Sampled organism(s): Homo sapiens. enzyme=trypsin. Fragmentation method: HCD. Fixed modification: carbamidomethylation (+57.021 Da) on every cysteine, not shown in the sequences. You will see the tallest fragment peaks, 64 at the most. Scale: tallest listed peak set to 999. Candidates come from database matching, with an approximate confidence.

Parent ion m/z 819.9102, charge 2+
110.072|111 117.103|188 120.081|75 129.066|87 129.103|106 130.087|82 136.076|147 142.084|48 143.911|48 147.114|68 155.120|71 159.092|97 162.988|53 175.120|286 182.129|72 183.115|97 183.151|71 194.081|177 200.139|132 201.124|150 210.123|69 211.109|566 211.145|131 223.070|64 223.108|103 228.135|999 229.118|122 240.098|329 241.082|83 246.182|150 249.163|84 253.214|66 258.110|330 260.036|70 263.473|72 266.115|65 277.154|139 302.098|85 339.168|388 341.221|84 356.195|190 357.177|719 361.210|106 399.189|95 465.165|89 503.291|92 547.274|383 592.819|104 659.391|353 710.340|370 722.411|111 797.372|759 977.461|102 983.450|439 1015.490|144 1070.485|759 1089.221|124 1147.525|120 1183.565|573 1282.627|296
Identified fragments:
mz,ion
147.11,y1
246.18,y2
361.21,y3
547.27,y5
710.34,y6
797.37,y7
399.19,y7(2+)
983.45,y8
1070.49,y9
1183.57,y10
1282.63,y11
228.14,b2
357.18,b3
129.10,y1-H2O
130.09,y1-NH3
210.12,b2-H2O
211.11,b2-NH3
339.17,b3-H2O
200.14,a2
183.12,int LS-H2O
201.12,int LS
229.12,int Q[Deamidated]V
258.11,int QQ[Deamidated]
302.10,int GED
465.17,int YGED
136.08,Y immonium
159.09,W immonium
Candidate peptides:
* VQQ[Deamidated]VLSWSYGEDVK - 80%
* VQQVLSWSYGEDVK as its M+1 isotope - 10%
* VQ[Deamidated]QVLSWSYGEDVK - 5%
Organism: Homo sapiens
Observed mass: 1637.806 Da